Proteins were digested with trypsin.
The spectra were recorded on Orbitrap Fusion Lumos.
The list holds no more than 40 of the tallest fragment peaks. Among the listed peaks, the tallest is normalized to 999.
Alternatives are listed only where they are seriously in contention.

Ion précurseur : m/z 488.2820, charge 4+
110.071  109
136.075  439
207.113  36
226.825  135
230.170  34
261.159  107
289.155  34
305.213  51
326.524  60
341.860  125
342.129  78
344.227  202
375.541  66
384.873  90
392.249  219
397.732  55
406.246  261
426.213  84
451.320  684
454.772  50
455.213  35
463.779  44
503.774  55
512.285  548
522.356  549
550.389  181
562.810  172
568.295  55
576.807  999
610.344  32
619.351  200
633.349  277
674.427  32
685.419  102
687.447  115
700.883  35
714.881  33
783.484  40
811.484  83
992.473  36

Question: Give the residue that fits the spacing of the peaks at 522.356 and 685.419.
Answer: For a gap of 163.063, the match is tyrosine (Y), with residue mass 163.063.

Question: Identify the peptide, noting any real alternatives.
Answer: (+304.21)-RVNHPN(+0.98)ELYAK(+304.21) (0.99)

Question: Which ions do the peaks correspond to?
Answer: 110.071 Imm-H; 136.075 Imm-Y; 305.213 intact tag; 341.860 b6+++; 342.129 PN(+0.98)E internal; 384.873 b7+++; 397.732 b4-NH3++; 406.246 b4++; 451.320 y1; 454.772 b5++; 455.213 PN(+0.98)EL internal; 503.774 b6-NH3++; 512.285 b6++; 522.356 y2; 568.295 b7-NH3++; 576.807 b7++; 633.349 b8++; 674.427 b3; 685.419 y3; 714.881 b9++; 783.484 a4; 811.484 b4